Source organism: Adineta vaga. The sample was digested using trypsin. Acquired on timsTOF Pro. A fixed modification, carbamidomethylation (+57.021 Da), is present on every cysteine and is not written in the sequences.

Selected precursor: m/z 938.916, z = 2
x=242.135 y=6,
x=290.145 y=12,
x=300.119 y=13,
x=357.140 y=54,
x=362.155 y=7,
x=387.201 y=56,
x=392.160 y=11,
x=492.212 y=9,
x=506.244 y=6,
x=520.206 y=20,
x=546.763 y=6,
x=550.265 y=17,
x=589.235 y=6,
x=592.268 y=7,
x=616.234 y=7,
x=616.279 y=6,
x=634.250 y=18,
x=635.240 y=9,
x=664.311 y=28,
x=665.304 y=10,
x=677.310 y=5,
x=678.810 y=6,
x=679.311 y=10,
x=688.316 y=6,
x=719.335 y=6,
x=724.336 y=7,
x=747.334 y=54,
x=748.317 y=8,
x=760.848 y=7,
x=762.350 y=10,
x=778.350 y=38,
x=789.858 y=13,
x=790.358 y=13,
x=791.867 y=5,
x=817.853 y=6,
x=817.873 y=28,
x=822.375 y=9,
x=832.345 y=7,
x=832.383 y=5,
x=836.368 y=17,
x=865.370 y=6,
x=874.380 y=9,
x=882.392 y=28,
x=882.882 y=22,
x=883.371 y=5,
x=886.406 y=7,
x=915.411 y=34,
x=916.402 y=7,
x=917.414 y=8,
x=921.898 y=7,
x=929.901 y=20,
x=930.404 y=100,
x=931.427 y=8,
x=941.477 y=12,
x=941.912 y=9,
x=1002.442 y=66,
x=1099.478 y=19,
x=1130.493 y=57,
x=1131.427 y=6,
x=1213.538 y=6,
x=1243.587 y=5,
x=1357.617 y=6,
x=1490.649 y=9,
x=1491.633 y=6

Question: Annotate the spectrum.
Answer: 290.145 [y2] | 387.201 [y3] | 550.265 [y4] | 664.311 [y5] | 778.350 [y6] | 915.411 [y7] | 1002.442 [y8] | 1130.493 [y9] | 1243.587 [y10] | 1357.617 [y11] | 679.311 [y11^2] | 760.848 [y12^2] | 817.873 [y14^2] | 882.392 [y15^2] | 300.119 [b3] | 357.140 [b4] | 520.206 [b5] | 634.250 [b6] | 747.334 [b7] | 1099.478 [b10] | 1213.538 [b11] | 1490.649 [b13] | 616.234 [b6-H2O] | 492.212 [a5] | 719.335 [a7] | 929.901 [precursor-H2O^2] | 930.404 [precursor-NH3^2] | 392.160 [int. NNY]

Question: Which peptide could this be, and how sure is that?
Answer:
1. (+42.01)-AEGGYNIQSHNNYPDR: 99%

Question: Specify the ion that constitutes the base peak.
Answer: For m/z 930.404, the assignment is precursor-NH3^2: the whole peptide after loss of ammonia.

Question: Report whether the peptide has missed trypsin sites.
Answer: Zero.